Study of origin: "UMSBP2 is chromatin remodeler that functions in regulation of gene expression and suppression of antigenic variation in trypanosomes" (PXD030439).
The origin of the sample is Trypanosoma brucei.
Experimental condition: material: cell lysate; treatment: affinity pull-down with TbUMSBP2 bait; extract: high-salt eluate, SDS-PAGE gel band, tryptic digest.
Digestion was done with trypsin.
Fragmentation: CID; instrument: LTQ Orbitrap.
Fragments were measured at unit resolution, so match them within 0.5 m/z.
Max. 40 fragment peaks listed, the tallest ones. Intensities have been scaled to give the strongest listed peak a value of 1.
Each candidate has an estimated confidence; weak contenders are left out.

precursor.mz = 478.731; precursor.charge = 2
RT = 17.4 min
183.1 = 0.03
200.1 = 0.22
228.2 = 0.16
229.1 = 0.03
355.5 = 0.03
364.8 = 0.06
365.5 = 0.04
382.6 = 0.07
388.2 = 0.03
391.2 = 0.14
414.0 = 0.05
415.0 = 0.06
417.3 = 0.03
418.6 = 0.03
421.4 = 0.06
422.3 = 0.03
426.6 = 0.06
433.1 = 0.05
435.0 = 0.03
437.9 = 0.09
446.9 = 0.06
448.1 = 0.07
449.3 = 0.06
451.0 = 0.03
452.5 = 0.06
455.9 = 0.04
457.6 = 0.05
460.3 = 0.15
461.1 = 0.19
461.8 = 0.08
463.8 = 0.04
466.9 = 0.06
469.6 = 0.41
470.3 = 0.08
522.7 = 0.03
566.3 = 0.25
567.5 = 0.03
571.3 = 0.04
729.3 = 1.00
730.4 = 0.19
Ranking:
#1 NLYSNAM(+15.99)K (fairly high, 95%)
Elemental formula: C40H65N11O14S
Monoisotopic mass: 955.4433 Da
Intensity explained: 60%
Cleavages seen: 2 of 7
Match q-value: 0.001
Organism: Trypanosoma brucei
Labelled peaks: 200.1: a2, 228.2: b2, 391.2: b3, 460.3: b4-H2O, 469.6: precursor-H2O++, 566.3: y5, 567.5: y5 13C, 729.3: y6, 730.4: y6 13C